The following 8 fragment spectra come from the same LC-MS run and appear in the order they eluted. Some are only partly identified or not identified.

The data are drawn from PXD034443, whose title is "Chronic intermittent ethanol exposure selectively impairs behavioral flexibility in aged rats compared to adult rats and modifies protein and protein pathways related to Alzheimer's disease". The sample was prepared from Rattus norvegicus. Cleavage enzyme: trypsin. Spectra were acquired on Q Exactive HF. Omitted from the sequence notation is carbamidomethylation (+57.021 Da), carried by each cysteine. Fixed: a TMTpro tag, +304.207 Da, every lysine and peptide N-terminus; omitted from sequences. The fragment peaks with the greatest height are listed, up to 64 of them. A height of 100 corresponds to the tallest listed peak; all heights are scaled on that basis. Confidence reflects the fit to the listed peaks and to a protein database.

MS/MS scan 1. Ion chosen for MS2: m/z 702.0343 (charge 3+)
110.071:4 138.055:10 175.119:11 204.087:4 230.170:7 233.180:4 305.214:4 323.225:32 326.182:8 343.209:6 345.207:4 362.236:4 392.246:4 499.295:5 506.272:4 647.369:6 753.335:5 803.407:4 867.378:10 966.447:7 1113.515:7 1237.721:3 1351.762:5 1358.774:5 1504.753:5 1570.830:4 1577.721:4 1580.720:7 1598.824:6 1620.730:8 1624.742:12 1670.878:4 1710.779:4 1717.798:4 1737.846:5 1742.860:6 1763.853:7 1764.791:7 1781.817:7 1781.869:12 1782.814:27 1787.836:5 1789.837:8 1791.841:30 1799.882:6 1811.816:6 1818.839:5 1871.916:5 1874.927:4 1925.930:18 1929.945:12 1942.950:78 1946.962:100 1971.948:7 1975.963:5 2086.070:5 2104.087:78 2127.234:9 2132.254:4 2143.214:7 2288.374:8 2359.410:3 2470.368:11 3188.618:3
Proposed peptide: no peptide assigned
Precursor neutral mass: 2103.081 Da

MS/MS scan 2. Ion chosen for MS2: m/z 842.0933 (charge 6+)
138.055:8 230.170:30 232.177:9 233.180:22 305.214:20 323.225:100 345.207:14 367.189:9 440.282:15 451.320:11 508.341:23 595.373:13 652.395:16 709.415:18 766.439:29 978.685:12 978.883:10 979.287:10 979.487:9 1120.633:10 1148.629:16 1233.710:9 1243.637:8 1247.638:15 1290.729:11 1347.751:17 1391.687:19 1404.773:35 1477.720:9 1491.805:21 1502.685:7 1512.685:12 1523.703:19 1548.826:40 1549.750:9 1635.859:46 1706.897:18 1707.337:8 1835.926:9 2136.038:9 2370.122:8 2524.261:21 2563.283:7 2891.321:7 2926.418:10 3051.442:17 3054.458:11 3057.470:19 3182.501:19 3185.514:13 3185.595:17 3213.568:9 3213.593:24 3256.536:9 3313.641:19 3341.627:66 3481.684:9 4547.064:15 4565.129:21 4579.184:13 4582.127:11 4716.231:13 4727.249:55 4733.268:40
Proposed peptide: unassigned
Precursor neutral mass: 5046.516 Da

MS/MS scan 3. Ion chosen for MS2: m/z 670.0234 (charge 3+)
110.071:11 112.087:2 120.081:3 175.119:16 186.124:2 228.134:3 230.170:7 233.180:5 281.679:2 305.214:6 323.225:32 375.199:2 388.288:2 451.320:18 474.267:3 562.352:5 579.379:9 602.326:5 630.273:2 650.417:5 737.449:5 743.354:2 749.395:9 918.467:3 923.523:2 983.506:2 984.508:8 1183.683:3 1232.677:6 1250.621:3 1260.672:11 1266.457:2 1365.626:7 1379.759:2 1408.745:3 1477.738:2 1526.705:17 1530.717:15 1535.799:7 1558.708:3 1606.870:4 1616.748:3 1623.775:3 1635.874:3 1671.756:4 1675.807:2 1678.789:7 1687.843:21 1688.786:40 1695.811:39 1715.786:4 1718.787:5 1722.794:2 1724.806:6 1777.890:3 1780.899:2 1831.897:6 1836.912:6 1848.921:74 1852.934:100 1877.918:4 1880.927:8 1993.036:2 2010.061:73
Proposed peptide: no reliable match
Precursor neutral mass: 2007.048 Da

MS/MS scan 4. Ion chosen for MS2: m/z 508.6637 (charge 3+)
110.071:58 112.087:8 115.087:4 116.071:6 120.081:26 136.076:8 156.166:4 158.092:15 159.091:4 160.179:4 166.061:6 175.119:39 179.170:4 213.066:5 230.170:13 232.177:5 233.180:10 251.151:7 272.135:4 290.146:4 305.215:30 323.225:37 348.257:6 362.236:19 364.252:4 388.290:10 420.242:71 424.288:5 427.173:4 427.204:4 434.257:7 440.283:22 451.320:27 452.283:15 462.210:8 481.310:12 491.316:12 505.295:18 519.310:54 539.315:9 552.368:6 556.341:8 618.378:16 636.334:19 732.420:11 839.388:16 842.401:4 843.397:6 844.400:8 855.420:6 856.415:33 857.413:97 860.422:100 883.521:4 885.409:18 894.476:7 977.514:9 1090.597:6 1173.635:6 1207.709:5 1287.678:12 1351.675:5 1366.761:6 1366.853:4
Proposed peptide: none found
Precursor neutral mass: 1522.969 Da

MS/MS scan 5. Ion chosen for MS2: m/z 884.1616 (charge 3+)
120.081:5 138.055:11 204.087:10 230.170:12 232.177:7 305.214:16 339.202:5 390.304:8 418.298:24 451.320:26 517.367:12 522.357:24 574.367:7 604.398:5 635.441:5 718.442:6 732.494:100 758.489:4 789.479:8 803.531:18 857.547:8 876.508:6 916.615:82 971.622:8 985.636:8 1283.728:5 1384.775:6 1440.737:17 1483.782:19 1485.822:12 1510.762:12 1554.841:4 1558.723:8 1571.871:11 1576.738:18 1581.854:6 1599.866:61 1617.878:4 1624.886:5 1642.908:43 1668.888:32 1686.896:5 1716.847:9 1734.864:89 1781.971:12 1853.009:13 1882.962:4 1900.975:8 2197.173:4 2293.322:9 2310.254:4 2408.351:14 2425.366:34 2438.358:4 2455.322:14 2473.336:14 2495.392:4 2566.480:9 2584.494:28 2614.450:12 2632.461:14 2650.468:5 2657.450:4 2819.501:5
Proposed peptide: no reliable match
Precursor neutral mass: 2649.463 Da

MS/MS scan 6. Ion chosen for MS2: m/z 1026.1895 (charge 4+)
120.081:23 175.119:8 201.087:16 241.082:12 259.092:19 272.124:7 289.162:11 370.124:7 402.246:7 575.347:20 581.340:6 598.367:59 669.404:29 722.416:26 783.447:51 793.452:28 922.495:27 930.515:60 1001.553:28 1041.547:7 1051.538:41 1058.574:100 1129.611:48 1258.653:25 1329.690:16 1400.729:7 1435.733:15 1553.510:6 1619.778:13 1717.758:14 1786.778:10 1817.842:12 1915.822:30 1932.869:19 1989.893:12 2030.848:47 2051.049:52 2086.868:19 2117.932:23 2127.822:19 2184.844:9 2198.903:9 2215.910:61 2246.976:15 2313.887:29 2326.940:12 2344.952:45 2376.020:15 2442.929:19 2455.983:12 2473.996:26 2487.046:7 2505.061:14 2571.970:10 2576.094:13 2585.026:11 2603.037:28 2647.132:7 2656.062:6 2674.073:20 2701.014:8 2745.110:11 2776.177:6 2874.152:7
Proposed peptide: no confident match
Precursor neutral mass: 4100.729 Da

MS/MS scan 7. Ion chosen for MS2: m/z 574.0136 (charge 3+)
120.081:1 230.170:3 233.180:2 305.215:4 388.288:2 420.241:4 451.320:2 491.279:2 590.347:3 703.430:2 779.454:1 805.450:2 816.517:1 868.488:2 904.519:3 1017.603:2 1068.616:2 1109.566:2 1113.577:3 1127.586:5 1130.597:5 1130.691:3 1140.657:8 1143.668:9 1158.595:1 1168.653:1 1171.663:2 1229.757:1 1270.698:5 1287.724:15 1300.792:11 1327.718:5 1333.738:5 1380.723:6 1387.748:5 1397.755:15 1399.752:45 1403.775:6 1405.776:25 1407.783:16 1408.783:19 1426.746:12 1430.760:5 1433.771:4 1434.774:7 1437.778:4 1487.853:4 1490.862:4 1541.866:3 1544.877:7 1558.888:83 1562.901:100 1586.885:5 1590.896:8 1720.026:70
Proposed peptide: WVLGTRLRASTR - very low
Precursor neutral mass: 1719.019 Da
Ions assigned: 590.347 [y5], 1130.691 [b7], 1017.603 [b6], 703.430 [y6], 1229.757 [y11]

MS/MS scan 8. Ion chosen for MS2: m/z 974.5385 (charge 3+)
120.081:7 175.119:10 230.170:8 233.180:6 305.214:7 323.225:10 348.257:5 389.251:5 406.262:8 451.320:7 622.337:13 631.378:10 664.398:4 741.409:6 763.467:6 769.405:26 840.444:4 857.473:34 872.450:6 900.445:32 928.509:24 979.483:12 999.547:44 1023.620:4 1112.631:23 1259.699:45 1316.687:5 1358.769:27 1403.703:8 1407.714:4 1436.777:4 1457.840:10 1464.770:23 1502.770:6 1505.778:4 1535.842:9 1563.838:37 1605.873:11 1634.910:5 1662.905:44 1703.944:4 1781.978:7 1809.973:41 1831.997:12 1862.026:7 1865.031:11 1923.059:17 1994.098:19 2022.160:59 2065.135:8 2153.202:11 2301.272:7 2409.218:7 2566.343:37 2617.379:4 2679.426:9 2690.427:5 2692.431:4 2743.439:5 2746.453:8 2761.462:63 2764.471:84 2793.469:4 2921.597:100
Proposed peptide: none found
Precursor neutral mass: 2920.594 Da